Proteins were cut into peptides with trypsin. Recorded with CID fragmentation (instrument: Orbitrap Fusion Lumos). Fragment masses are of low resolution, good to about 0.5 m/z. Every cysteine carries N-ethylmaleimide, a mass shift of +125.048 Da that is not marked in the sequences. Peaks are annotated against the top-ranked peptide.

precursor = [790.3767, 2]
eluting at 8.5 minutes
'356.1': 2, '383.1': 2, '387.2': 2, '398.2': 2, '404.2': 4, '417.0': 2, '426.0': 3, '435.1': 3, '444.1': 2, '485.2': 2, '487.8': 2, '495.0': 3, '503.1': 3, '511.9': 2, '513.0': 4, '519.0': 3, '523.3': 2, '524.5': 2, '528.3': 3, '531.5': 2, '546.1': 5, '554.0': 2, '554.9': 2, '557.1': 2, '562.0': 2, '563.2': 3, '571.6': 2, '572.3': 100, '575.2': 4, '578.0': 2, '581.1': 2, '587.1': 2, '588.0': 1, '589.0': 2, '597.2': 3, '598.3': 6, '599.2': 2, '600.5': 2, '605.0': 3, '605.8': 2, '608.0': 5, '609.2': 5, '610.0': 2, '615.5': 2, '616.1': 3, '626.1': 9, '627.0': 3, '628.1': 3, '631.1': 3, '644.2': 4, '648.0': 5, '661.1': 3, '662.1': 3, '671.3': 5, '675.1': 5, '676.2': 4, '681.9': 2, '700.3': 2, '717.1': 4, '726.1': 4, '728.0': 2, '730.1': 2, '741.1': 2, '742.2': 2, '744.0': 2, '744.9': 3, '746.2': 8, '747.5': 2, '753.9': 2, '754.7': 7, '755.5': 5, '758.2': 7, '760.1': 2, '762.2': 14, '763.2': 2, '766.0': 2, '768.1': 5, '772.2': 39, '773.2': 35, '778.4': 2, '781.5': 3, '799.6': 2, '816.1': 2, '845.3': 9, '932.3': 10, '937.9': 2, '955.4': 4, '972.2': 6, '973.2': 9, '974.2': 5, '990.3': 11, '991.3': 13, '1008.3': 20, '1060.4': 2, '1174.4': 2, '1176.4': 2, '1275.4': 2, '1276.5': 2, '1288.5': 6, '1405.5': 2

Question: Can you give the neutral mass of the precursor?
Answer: That works out to 1578.739 Da: (m/z − 1.00728) × 2.

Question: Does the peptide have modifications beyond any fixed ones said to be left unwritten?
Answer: Modifications to report: none.

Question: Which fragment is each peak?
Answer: 404.2 is y3; 572.3 is y5; 671.3 is y6; 845.3 is y8; 932.3 is y9; 1060.4 is y10; 1288.5 is y12; 1008.3 is b9; 1405.5 is b13; 503.1 is b4-NH3; 631.1 is b5-NH3; 717.1 is b6-H2O; 990.3 is b9-H2O; 991.3 is b9-NH3

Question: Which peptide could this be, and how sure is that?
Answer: YQNNQSSSVPATQR
Probability correct: 0.99

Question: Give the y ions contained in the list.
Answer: y3, y5, y6, y8, y9, y10 and y12.